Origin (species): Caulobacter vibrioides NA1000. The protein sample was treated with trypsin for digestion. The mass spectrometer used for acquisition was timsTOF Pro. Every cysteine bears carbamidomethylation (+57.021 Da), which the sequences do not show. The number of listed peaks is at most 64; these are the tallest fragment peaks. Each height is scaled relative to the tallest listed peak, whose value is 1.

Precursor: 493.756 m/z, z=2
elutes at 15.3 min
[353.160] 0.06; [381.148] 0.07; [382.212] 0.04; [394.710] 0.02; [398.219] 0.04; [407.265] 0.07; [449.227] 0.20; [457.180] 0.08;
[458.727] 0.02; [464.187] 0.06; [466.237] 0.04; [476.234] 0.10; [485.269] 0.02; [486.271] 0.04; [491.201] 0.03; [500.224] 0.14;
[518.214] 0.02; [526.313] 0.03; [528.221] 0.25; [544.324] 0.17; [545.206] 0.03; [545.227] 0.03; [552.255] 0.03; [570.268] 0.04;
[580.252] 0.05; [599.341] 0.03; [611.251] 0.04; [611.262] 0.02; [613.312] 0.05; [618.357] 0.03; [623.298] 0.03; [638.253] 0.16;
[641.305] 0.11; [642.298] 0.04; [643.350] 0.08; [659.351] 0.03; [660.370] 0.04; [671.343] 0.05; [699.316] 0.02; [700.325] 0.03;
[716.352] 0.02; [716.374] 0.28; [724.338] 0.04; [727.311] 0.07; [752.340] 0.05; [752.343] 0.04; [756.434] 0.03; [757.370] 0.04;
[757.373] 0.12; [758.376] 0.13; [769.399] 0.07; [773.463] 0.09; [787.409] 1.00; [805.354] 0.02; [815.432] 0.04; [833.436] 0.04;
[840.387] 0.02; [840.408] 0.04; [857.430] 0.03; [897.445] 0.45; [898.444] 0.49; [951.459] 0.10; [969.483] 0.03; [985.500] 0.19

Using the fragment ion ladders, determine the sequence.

Since the precursor at m/z 493.756 has charge 2+, its neutral mass is 985.497 Da.

In the y series, reading runs from the C-terminus and begins at water plus a proton (19.018):
y? 407.265: +388.247 = a gap, left open
y? 544.324: +137.059 = H
y? 659.351: +115.027 = D
y? 716.374: +57.023 = G
y? 787.409: +71.035 = A
Gap between the last y ion and the whole peptide (MH+): 199.10 = maybe A + Q; order not shown

Start at 1.007 (a proton) and follow the b series from the N-terminus:
b? 580.252: +579.245 = a gap, left open
b? 727.311: +147.059 = F
b? 840.408: +113.097 = L/I
Last b ion to whole peptide (MH+, less water): 128.09 = K

Putting the steps together: <gap 199.10>AGDHFLK. This is not a full sequence. Any L could be I.

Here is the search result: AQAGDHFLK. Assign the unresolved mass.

Gap 199.10 -> AQ (199.096)
Whole peptide: calculated 985.498 Da, measured 985.497.

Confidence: very strong, 99%
Labelled peaks: y(3) +FLK 407.27, y(4) +H 544.32, y(5) +D 659.35, y(6) +G 716.37, y(7) +A 787.41, b(6) 580.25, b(7) +F 727.31, b(8) +L 840.41, y(4)-H2O 526.31, y(7)-H2O 769.40, y(8)-NH3 898.44, y(8)-H2O^2+ 449.23, a(6) 552.26, a(7) 699.32, internal-HFL 398.22, internal-GDHF 457.18